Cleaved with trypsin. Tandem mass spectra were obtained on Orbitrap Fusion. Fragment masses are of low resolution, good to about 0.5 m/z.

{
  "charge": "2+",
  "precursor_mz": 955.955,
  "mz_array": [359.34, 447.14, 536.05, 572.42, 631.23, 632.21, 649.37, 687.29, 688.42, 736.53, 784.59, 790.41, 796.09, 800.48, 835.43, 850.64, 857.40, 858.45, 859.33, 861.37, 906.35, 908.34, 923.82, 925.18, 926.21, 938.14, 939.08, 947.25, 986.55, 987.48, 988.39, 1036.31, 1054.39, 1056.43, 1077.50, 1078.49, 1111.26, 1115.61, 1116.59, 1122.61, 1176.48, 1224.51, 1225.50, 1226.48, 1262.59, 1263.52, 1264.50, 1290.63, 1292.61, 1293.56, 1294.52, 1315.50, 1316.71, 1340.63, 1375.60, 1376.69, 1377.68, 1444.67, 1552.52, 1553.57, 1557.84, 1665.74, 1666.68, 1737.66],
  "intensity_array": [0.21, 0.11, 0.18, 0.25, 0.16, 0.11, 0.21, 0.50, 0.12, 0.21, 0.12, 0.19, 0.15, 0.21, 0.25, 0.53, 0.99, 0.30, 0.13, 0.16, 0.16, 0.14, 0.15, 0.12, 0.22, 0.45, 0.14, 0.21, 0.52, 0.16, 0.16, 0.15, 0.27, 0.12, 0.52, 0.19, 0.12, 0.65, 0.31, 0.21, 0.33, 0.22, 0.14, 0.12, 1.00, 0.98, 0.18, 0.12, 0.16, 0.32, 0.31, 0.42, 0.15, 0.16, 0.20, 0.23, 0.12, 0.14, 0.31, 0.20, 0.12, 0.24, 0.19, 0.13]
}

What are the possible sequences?
ASMDMIFEEGLDNVIAR
Probability: 99%

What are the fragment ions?
359.34 y3 | 572.42 y5 | 687.29 y6 | 800.48 y7 | 857.40 y8 | 986.55 y9 | 1115.61 y10 | 1262.59 y11 | 1375.60 y12 | 536.05 b5 | 649.37 b6 | 1054.39 b9 | 1224.51 b11 | 1552.52 b14 | 1665.74 b15 | 631.23 b6-H2O | 1036.31 b9-H2O | 947.25 precursor-H2O^2+ | 688.42 y6 iso1 | 858.45 y8 iso1 | 987.48 y9 iso1 | 1116.59 y10 iso1 | 1225.50 b11 iso1 | 1263.52 y11 iso1 | 1553.57 b14 iso1 | 1666.68 b15 iso1